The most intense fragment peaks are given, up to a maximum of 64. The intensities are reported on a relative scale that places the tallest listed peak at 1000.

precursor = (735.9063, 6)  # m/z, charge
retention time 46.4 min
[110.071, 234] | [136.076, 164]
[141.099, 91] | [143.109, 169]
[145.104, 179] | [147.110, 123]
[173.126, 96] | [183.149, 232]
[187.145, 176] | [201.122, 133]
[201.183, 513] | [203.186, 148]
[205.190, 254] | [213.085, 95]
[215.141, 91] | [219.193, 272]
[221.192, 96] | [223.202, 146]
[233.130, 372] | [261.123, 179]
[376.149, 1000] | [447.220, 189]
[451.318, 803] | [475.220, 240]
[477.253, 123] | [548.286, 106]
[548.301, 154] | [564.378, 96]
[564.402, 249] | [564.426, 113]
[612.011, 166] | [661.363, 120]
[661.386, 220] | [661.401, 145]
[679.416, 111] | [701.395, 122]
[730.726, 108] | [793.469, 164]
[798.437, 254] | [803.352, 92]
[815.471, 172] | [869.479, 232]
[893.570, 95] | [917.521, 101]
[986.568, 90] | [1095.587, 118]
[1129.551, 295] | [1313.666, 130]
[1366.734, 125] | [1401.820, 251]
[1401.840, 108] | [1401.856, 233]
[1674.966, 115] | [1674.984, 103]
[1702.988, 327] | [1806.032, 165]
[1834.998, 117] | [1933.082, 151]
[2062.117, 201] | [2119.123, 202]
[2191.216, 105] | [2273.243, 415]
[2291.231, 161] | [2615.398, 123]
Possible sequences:
1. [iTRAQ8plex]-RQPEGPK[iTRAQ8plex]PGFMVEGATLETVTPIPYDVVNDLK[iTRAQ8plex] (90%)
Modifications: an iTRAQ 8-plex tag on the N-terminus, an iTRAQ 8-plex tag on K7 and an iTRAQ 8-plex tag on K32 | Calculated mass: 4409.4073 Da | Error: -3.0 ppm | Intensity explained: 44% | Bonds covered: 14 of 31 | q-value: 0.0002 | Stretches of unproven order: R1-E4, G5-K7, P8-F10, L17-I23, P24-V28
Assignments: 136.08 (immonium Y); 376.15 (int PYD); 451.32 (y1); 475.22 (int PYDV); 564.40 (y2); 612.01 (b11+++); 679.42 (y3); 730.73 (b15+++); 793.47 (y4); 798.44 (b4-NH3); 815.47 (b4); 917.52 (b11++); 1095.59 (b15++); 1366.73 (y9); 1401.84 (b7); 1674.98 (a10); 1702.99 (b10); 1933.08 (b12); 2062.12 (b13); 2119.12 (b14); 2273.24 (b16-H2O); 2291.23 (b16)

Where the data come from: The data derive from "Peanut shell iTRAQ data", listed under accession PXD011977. The sample under study is from Arachis hypogaea. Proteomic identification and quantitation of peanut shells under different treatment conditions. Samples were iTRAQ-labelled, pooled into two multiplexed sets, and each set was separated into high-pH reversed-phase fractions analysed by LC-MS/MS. Recorded for this sample: run type: fraction series; material: shell; extract: high-pH reversed-phase peptide fraction; itraq channels: mixed treatment conditions. Protease for the digest: trypsin. The instrument in this experiment was TripleTOF 5600.